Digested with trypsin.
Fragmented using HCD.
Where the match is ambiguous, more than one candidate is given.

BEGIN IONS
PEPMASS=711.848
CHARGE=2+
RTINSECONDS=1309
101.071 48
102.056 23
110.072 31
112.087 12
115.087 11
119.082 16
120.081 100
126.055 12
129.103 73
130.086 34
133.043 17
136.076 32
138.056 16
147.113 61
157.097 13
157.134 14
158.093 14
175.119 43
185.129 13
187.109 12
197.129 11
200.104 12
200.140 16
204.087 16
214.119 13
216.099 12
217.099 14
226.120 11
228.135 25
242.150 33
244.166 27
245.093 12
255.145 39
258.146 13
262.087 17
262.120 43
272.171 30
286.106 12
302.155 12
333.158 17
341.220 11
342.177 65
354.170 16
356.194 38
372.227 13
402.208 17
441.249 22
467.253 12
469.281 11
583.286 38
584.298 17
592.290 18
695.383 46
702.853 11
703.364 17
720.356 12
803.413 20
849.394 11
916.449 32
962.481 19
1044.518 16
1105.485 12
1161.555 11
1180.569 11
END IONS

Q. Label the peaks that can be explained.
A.
101.071	Imm-Q
102.056	Imm-E
120.081	Imm-F
129.103	y1-H2O
130.086	y1-NH3
147.113	y1
245.093	b2-NH3
258.146	y2-NH3
262.120	b2
333.158	b3
592.290	y5
702.853	prec-H2O++
720.356	y6
849.394	y7
962.481	y8
1161.555	y10

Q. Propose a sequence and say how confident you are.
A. FNAQLEQSTEQK [0.99]